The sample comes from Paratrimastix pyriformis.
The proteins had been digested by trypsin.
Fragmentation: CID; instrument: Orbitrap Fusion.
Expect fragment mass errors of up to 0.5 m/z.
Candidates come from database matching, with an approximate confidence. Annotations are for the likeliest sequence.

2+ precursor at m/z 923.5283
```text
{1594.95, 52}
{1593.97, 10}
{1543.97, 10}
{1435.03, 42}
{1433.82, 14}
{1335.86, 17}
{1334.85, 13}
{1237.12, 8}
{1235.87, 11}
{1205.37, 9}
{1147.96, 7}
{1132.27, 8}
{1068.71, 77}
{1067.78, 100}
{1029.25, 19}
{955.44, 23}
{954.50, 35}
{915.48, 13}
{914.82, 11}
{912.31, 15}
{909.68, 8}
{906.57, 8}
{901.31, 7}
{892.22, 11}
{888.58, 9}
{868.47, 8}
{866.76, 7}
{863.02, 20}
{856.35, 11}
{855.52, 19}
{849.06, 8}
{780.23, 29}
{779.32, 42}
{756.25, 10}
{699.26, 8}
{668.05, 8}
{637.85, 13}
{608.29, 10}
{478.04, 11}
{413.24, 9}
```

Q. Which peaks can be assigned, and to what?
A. 1067.78 is b8; 1068.71 is b8 M+1; 779.32 is y7; 954.50 is b7; 955.44 is b7 M+1; 855.52 is b6; 1433.82 is b12; 915.48 is prec-NH3 2+; 1334.85 is b11; 1235.87 is b10; 892.22 is y8; 914.82 is prec-H2O 2+; 856.35 is b6 M+1; 1593.97 is b13; 756.25 is b5; 413.24 is y3; 699.26 is b4

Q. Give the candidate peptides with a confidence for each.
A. [TMT6plex]-LNLEGVVIPAVVC[Carbamidomethyl]PH
Posterior probability: 0.99

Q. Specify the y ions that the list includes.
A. y3, y7 and y8.

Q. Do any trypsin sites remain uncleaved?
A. None present.